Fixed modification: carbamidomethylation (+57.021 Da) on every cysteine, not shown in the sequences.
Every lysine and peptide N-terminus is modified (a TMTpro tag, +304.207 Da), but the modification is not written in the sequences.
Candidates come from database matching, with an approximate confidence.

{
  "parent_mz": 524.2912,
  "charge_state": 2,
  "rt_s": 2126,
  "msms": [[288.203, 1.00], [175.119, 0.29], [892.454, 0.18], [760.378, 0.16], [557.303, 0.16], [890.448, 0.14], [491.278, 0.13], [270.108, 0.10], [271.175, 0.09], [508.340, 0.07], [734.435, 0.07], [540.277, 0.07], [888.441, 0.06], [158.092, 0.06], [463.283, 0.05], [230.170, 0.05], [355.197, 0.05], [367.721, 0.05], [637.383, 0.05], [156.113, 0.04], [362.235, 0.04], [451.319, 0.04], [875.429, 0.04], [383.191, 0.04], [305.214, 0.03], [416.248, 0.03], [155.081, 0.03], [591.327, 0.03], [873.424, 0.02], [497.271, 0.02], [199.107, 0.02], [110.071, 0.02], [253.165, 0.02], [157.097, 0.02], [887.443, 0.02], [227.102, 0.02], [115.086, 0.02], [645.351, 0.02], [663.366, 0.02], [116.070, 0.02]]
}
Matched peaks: 175.119 (y1 +R); 288.203 (y2 +I); 557.303 (y5 +PGD); 362.235 (b1 +G); 491.278 (b2 +E); 645.351 (b4 +PG); 760.378 (b5 +D); 158.092 (y1-NH3); 271.175 (y2-NH3); 540.277 (y5-NH3); 463.283 (a2); 155.081 (PG internal); 199.107 (EP-CO internal); 227.102 (EP internal); 270.108 (PGD internal); 383.191 (PGDI internal); 305.214 (whole tag)
First choice: GEPGDIR
Reliability: moderate, 65%
Competing matches: GEPGDLR - very weak, 25%
Neutral mass: 1046.568 Da

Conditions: Organism of origin: Mus musculus. Conditions of this sample: material: chondrocytes; extract: total protein (unenriched); fraction: 10. Digested with trypsin. Source instrument: Orbitrap Fusion Lumos.